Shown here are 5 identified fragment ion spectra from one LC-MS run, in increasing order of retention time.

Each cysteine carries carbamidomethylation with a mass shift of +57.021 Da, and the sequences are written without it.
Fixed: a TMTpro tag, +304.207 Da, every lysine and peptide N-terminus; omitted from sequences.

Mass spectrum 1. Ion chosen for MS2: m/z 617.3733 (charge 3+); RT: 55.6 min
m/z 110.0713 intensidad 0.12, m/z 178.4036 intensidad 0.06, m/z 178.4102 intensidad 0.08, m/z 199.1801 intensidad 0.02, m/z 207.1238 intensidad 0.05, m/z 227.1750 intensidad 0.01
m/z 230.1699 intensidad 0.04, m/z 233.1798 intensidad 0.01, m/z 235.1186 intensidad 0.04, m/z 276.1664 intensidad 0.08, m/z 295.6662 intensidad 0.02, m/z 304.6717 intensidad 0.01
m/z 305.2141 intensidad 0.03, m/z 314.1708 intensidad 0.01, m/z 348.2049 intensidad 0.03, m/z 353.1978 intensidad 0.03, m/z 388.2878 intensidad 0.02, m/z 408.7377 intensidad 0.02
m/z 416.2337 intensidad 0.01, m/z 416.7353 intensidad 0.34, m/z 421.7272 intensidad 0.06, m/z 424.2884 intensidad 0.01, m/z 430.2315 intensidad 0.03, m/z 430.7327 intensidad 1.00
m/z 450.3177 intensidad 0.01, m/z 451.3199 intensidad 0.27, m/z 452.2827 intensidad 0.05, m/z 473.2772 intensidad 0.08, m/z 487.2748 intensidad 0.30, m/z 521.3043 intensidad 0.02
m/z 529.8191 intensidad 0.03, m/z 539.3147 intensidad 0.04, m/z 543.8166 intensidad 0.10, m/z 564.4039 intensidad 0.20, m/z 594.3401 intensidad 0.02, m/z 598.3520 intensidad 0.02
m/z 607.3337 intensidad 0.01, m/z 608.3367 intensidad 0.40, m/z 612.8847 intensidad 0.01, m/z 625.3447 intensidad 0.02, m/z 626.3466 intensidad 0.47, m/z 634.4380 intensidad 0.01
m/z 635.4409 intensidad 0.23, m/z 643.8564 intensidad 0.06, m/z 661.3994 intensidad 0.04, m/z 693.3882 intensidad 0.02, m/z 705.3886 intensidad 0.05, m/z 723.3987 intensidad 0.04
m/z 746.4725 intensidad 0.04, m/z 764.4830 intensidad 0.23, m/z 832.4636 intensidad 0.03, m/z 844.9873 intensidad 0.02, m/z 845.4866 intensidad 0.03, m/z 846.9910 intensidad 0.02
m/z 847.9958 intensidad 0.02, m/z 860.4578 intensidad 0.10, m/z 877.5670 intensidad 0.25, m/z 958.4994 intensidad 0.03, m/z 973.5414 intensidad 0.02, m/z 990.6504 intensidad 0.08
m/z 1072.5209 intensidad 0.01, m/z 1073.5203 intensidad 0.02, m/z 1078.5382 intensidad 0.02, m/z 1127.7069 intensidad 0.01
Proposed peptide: FSSPHLLEALK [99%]
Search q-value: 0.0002
Fragment annotation: 110.0713 (immonium H); 199.1801 (internal LL-CO); 207.1238 (internal PH-CO); 227.1750 (internal LL); 235.1186 (internal PH); 305.2141 (intact tag); 314.1708 (internal LEA); 348.2049 (internal PHL); 421.7272 (b5-H2O²⁺); 424.2884 (a1); 430.7327 (b5²⁺); 451.3199 (y1); 452.2827 (b1); 487.2748 (b6²⁺); 521.3043 (b2-H2O); 539.3147 (b2); 543.8166 (b7²⁺); 564.4039 (y2); 598.3520 (a3); 608.3367 (b8²⁺); 612.8847 (y8²⁺); 626.3466 (b3); 635.4409 (y3); 643.8564 (b9²⁺); 705.3886 (b4-H2O); 723.3987 (b4); 746.4725 (y4-H2O); 764.4830 (y4); 832.4636 (a5); 860.4578 (b5); 877.5670 (y5); 973.5414 (b6); 990.6504 (y6); 1127.7069 (y7)

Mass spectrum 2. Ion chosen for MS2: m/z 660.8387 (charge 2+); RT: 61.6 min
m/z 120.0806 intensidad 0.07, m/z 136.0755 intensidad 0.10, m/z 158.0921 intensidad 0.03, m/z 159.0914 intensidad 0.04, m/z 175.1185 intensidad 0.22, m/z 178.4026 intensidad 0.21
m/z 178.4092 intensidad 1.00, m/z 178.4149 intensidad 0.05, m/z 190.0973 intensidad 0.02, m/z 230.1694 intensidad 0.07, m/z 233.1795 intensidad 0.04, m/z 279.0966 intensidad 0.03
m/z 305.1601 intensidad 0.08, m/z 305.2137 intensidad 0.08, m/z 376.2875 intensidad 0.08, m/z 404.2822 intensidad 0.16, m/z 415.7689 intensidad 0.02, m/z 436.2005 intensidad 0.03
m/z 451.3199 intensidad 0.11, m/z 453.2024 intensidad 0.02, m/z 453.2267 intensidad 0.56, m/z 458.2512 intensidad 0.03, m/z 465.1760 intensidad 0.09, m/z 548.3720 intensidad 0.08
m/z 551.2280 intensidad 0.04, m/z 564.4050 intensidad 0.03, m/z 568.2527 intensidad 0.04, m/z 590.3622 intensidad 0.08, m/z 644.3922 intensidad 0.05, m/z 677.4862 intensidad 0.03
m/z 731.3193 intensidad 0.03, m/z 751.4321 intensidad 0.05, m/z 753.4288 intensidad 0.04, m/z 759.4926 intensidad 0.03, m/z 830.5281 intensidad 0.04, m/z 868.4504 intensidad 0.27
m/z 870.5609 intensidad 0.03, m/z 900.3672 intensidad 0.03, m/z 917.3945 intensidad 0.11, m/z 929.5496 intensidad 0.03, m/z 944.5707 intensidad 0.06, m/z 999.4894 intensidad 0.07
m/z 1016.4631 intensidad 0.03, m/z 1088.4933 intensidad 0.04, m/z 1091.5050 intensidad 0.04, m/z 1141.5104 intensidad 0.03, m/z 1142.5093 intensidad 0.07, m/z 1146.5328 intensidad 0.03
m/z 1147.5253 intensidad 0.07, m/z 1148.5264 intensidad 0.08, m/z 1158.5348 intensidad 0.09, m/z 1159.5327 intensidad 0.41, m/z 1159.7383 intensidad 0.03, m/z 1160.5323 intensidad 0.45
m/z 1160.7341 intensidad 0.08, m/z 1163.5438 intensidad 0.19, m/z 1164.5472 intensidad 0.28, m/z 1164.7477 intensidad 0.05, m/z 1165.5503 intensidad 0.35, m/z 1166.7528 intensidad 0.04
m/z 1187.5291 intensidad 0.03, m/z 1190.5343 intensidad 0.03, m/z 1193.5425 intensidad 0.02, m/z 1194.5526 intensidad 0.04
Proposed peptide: VWYDMFR [99%]
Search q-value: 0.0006
Fragment annotation: 120.0806 (immonium F); 136.0755 (immonium Y); 158.0921 (y1-NH3); 159.0914 (immonium W); 175.1185 (y1); 305.1601 (y2-NH3); 305.2137 (intact tag); 376.2875 (a1); 404.2822 (b1); 436.2005 (y3-NH3); 453.2267 (y3); 465.1760 (internal WYD); 551.2280 (y4-NH3); 568.2527 (y4); 590.3622 (b2); 731.3193 (y5); 753.4288 (b3); 868.4504 (b4); 900.3672 (y6-NH3); 917.3945 (y6); 999.4894 (b5)

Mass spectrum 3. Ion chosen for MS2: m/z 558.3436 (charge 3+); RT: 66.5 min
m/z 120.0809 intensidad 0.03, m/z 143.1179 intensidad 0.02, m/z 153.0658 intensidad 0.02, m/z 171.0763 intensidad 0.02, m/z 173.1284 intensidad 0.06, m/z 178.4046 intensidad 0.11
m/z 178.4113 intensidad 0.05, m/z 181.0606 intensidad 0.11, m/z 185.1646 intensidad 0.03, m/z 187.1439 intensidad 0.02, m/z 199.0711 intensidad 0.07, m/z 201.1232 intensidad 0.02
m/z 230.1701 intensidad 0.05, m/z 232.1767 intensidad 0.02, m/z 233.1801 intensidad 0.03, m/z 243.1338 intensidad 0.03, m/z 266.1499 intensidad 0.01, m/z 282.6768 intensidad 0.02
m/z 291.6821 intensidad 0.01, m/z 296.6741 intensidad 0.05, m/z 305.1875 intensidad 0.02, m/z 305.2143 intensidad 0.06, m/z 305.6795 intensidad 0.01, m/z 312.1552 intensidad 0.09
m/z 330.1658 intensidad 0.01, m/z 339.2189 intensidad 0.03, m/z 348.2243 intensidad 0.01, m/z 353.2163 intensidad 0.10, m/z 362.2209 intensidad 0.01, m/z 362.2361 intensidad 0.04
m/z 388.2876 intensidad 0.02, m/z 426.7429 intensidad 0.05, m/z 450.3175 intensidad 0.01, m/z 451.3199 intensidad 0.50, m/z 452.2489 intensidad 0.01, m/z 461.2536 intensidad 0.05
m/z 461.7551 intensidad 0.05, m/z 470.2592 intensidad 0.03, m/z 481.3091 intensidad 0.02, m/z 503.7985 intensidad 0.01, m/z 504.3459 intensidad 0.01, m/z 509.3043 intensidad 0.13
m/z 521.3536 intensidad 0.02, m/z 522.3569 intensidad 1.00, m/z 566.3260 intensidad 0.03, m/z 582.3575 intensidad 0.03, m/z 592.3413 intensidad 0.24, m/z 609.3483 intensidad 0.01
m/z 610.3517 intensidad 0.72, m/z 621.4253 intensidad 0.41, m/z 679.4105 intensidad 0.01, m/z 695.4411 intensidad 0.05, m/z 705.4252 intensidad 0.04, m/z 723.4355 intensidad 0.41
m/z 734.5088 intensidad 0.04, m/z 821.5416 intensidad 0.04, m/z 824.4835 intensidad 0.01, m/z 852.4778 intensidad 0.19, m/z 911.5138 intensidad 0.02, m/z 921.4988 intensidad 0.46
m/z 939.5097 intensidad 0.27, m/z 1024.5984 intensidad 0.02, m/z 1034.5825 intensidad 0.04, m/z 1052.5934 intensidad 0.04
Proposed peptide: GFTIESLVAK [99%]
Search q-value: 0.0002
Fragment annotation: 120.0809 (immonium F); 173.1284 (internal SL-CO); 201.1232 (internal SL); 243.1338 (internal IE); 305.2143 (intact tag); 312.1552 (internal IES-H2O); 330.1658 (internal IES); 362.2361 (b1); 451.3199 (y1); 481.3091 (a2); 504.3459 (y2-H2O); 509.3043 (b2); 522.3569 (y2); 582.3575 (a3); 592.3413 (b3-H2O); 610.3517 (b3); 621.4253 (y3); 695.4411 (a4); 705.4252 (b4-H2O); 723.4355 (b4); 734.5088 (y4); 821.5416 (y5); 824.4835 (a5); 852.4778 (b5); 911.5138 (a6); 921.4988 (b6-H2O); 939.5097 (b6); 1024.5984 (a7); 1034.5825 (b7-H2O); 1052.5934 (b7)

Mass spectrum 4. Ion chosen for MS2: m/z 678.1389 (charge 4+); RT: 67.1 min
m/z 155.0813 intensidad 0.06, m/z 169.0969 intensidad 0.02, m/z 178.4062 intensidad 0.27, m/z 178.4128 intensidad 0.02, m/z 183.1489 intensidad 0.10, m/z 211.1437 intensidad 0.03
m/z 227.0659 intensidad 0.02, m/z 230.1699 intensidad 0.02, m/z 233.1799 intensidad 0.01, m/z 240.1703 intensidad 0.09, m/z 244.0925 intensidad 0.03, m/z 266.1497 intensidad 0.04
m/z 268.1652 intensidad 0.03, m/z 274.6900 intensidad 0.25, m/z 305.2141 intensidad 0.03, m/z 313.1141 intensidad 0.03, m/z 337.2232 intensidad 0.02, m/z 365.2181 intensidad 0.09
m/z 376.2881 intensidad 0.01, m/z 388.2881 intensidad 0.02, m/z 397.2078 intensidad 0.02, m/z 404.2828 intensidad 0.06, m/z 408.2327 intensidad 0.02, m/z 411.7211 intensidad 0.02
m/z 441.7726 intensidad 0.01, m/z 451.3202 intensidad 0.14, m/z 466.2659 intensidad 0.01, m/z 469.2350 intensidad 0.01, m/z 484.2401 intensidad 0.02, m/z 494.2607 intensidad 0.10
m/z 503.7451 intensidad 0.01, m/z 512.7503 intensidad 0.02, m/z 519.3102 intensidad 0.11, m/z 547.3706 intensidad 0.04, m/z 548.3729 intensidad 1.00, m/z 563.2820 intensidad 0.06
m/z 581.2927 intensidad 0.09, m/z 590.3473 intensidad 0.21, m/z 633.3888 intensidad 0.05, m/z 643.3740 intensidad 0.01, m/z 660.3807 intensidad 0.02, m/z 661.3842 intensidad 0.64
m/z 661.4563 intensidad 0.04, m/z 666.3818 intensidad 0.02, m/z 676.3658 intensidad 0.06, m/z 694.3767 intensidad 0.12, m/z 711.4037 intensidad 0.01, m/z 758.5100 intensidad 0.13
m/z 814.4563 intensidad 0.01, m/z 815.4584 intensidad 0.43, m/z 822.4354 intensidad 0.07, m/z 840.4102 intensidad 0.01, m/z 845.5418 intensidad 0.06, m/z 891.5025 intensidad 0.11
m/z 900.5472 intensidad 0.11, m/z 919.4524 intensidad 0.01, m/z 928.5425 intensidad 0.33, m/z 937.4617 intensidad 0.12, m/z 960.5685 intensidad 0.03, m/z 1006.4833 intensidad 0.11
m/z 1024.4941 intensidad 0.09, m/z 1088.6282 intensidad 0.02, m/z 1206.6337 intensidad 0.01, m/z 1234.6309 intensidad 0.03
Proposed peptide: VDAAPGIPPAVESIQDSPLPK [99%]
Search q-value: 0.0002
Fragment annotation: 155.0813 (internal PG); 169.0969 (internal AP); 183.1489 (internal IP-CO); 211.1437 (internal IP); 244.0925 (internal QD); 266.1497 (internal PPA); 268.1652 (internal PGI); 274.6900 (y2²⁺); 305.2141 (intact tag); 365.2181 (internal PGIP); 376.2881 (a1); 397.2078 (internal PAVE); 404.2828 (b1); 451.3202 (y1); 484.2401 (internal PAVES); 494.2607 (internal PPAVE); 519.3102 (b2); 548.3729 (y2); 581.2927 (internal PPAVES); 590.3473 (b3); 633.3888 (a4); 643.3740 (b4-H2O); 661.3842 (b4); 661.4563 (y3); 758.5100 (y4); 815.4584 (b6); 845.5418 (y5); 891.5025 (y14²⁺); 900.5472 (a7); 928.5425 (b7); 960.5685 (y6); 1088.6282 (y7)

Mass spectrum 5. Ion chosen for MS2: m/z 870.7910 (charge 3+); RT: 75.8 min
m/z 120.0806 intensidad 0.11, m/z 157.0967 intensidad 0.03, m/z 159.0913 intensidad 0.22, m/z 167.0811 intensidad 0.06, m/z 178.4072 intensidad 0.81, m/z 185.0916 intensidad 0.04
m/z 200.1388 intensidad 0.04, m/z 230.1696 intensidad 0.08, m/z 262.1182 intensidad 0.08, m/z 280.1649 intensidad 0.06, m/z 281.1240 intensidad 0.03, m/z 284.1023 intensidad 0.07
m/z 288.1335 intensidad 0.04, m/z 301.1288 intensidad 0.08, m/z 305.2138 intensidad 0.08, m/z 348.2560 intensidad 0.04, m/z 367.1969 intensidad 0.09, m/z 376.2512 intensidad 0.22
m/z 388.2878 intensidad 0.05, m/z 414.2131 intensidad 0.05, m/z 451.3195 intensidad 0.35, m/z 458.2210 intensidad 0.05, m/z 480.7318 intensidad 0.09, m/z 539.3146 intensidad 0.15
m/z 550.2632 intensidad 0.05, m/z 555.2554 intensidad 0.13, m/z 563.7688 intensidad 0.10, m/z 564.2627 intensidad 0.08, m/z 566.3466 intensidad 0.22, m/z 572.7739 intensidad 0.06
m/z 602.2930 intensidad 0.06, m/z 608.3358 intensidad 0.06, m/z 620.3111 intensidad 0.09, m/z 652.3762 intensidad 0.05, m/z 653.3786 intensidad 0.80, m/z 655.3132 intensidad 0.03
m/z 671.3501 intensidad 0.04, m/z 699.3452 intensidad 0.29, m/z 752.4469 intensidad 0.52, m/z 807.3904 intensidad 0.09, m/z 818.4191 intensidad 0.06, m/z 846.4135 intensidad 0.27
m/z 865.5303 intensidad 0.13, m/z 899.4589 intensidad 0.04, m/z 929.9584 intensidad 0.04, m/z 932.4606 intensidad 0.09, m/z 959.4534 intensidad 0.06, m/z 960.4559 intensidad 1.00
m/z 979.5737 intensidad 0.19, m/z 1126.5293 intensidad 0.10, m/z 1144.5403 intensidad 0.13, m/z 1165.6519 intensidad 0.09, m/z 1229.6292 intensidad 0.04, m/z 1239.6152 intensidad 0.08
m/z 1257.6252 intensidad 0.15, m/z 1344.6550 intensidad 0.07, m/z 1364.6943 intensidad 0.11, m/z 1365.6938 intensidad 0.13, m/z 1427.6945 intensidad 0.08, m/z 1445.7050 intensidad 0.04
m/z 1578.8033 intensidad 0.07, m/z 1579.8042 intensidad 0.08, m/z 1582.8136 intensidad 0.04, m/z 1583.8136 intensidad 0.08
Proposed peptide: AYCFNPSLSTWNLVSDK [99%]
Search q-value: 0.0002
Fragment annotation: 120.0806 (immonium F); 157.0967 (internal PS-CO); 159.0913 (immonium W); 167.0811 (internal PS-H2O); 185.0916 (internal PS); 262.1182 (internal FN); 288.1335 (internal TW); 301.1288 (internal WN); 305.2138 (intact tag); 348.2560 (a1); 376.2512 (b1); 414.2131 (internal WNL); 451.3195 (y1); 539.3146 (b2); 566.3466 (y2); 653.3786 (y3); 671.3501 (a3); 699.3452 (b3); 752.4469 (y4); 818.4191 (a4); 846.4135 (b4); 865.5303 (y5); 932.4606 (a5); 960.4559 (b5); 979.5737 (y6); 1126.5293 (b7-H2O); 1144.5403 (b7); 1165.6519 (y7); 1229.6292 (a8); 1239.6152 (b8-H2O); 1257.6252 (b8); 1344.6550 (b9); 1427.6945 (b10-H2O); 1445.7050 (b10)

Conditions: Biological source: Homo sapiens. Proteins were cut into peptides with trypsin. MS instrument: Orbitrap Fusion Lumos | fragmentation: HCD.